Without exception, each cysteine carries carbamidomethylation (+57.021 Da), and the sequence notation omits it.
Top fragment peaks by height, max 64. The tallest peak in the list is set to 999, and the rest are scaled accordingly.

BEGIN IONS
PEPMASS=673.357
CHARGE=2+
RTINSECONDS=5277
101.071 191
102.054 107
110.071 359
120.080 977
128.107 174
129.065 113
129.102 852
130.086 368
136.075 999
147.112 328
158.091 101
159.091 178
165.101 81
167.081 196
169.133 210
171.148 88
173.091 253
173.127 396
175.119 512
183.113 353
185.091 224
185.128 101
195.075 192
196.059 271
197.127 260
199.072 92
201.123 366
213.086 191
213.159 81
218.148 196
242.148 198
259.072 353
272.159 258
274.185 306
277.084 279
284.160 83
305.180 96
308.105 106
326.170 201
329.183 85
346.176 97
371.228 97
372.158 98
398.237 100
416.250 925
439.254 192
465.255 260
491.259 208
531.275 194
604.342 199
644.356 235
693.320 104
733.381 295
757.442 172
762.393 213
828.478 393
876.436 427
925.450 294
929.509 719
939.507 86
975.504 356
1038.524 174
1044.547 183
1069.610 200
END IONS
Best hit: EM[Oxidation]LQALIDPTAK (confidence 99%)
Mods: oxidation on M2 | Formula: C58H100N14O20S | Calculated mass: 1344.6959 Da | Share of listed intensity explained: 35% | Protein: Very long-chain specific acyl-CoA dehydrogenase, mitochondrial (MEDL_37717, A0A8S3T6B8) | Species: Mytilus edulis | Observed mass: 1344.699 Da | Residues the ladder does not order: E1-M2, L3-Q4, P9-T10
Fragment matches: 147.112 y1; 218.148 y2; 416.250 y4; 531.275 y5; 644.356 y6; 757.442 y7; 828.478 y8; 1069.610 y10; 277.084 b2; 129.102 y1-H2O; 130.086 y1-NH3; 201.123 y2-NH3; 398.237 y4-H2O; 939.507 y9-NH3; 213.086 b2-CH4SO; 259.072 b2-H2O; 326.170 b3-CH4SO; 372.158 b3-H2O; 102.054 a1; 439.254 internal LIDP; 101.071 immonium Q

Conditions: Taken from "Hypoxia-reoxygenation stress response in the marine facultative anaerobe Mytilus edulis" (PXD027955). Origin (species): Mytilus edulis. Recorded for this sample: material: digestive gland mitochondria; extract: phosphoprotein enrichment; treatment: normoxic control. Peptides were produced with trypsin as the protease. Measured on Q Exactive.